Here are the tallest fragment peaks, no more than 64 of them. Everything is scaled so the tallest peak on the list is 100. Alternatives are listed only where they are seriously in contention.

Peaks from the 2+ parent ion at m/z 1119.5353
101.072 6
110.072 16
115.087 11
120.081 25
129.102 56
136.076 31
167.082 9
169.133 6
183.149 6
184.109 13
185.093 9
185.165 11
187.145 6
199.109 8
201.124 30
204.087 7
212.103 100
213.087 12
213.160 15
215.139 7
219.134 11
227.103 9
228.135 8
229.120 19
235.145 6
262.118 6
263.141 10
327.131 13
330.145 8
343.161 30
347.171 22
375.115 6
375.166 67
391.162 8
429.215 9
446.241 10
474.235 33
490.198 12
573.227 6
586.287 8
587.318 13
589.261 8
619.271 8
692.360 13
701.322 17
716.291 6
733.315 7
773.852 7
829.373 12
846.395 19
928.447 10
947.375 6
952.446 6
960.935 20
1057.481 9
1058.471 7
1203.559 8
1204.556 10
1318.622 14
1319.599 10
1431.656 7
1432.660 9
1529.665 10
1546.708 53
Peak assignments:
120.081,Imm-F
136.076,Imm-Y
201.124,a_2+
219.134,y_2+
229.120,b_2+
327.131,int DPN
343.161,b_3+
375.166,int PNY
391.162,int NFE
474.235,int PNYV
587.318,int PNYVL
619.271,b_5+
692.360,y_6+
716.291,b_6-NH3+
733.315,b_6+
773.852,b_14++
829.373,b_7-NH3+
846.395,b_7+
960.935,b_17++
1203.559,b_11+
1204.556,b_11+ isotope
1431.656,b_13+
1432.660,b_13+ isotope
1529.665,b_14-NH3+
1546.708,b_14+
Proposed sequence: DLNFENLKGGDDLDPNYVLS [0.99]
PTMs: none; Monoisotopic mass: 2237.0488 Da; Precursor error: +3.2 ppm; Explained intensity: 48%; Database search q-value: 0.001; Source protein: creatine kinase (C7ASM1); Protein positions: 109-128; Neutral mass: 2237.056 Da

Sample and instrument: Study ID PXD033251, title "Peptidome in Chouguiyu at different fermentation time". Sample from Siniperca chuatsi. Sample conditions: material: fermented fish (Chouguiyu); treatment: spontaneous fermentation; time: 8 days fermentation; extract: peptide extract (0.01 M HCl, ethanol deproteinised). The spectra come from peptides that were not subjected to protease digestion. The peptide ions were fragmented by HCD; the mass spectrometer was Q Exactive HF.